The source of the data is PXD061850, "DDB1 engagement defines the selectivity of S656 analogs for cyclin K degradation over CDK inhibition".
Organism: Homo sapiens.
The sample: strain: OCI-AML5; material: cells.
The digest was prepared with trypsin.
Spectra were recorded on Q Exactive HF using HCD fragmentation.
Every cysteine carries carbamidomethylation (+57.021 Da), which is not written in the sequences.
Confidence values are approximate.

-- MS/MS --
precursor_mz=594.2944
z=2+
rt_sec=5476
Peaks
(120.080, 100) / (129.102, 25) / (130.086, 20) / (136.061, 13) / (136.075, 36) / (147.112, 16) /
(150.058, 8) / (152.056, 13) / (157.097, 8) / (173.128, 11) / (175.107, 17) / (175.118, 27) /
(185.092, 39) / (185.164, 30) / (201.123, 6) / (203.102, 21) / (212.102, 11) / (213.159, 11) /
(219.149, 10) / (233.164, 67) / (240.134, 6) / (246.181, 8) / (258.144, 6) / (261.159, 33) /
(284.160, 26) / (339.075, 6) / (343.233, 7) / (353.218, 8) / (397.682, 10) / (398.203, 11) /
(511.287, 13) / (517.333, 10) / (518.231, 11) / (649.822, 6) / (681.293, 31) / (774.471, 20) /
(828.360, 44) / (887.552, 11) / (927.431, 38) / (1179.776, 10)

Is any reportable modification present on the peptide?
No, nothing to report.

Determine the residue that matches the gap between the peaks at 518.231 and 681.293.
Between the peaks lies a gap of 163.062, matching tyrosine (Y), for which the residue mass is 163.063.

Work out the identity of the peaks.
120.080 is Imm-F | 136.075 is Imm-Y | 175.118 is y1 | 185.164 is int. LV-CO | 213.159 is int. LV | 233.164 is a2 | 261.159 is b2 | 518.231 is y4 | 681.293 is y5 | 828.360 is y6 | 927.431 is y7

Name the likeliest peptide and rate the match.
FLVFYNNDR
Estimated probability: 0.99

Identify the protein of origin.
WD repeat- and FYVE domain-containing protein 4 (WDFY4, Q6ZS81), residues 2494 to 2502.